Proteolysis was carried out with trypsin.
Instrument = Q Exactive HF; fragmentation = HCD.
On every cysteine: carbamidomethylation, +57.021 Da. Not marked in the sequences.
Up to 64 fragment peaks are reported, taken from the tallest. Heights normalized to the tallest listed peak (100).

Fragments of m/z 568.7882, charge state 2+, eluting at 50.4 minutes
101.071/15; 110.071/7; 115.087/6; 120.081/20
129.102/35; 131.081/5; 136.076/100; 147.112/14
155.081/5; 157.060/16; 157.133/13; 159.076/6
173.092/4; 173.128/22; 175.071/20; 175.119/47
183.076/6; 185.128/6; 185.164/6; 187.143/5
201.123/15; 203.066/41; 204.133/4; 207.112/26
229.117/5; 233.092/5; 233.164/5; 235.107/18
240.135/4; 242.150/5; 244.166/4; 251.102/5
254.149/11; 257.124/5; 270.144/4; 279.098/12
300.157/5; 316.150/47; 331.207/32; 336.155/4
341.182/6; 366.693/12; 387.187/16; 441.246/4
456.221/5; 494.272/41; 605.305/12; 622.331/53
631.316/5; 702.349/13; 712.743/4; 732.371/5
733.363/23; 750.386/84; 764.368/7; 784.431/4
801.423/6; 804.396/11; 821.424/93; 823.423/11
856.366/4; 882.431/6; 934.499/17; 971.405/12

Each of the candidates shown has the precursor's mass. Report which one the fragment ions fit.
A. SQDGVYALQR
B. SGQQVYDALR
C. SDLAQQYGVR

C fits best.

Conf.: 99%
Interpreted peaks: 101.071 Q immonium, 136.076 Y immonium, 157.133 int. LA-CO, 175.071 a2, 175.119 y1, 185.128 int. LA, 201.123 int. DL-CO, 203.066 b2, 229.117 int. DL, 257.124 int. QQ, 300.157 int. DLA, 316.150 b3, 331.207 y3, 387.187 b4, 441.246 int. LAQQ, 494.272 y4, 605.305 y5-NH3, 622.331 y5, 733.363 y6-NH3, 750.386 y6, 804.396 y7-NH3, 821.424 y7, 934.499 y8